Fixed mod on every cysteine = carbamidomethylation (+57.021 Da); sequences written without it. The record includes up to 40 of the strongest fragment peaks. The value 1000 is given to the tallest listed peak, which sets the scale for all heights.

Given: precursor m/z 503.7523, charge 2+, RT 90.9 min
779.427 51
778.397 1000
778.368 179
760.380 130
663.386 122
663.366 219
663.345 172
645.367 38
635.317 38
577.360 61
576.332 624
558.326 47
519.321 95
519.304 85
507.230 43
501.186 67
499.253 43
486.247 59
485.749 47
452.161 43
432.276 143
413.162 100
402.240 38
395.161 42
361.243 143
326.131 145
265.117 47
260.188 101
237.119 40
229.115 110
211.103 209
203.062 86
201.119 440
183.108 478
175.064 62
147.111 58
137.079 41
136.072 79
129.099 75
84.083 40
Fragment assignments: 147.111 [y1 +K], 361.243 [y3 +TL], 432.276 [y4 +A], 519.321 [y5 +S], 576.332 [y6 +G], 663.366 [y7 +S], 778.397 [y8 +D], 229.115 [b2 +EV], 558.326 [y6-H2O], 645.367 [y7-H2O], 760.380 [y8-H2O], 211.103 [b2-H2O], 326.131 [b3-H2O], 413.162 [b4-H2O], 201.119 [a2]
First choice: EVDSGSATLK (confidence 99%)
Formula: C41H71N11O18 | Precursor mass error: -7.7 ppm | Matched intensity: 62% | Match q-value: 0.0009 | Protein match: Tryptophan synthase beta chain (trpB, A0A1Q9J9C3)

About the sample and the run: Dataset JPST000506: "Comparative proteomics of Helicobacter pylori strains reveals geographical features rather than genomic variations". Conditions of this sample: organism: Helicobacter pylori. The protease here was trypsin.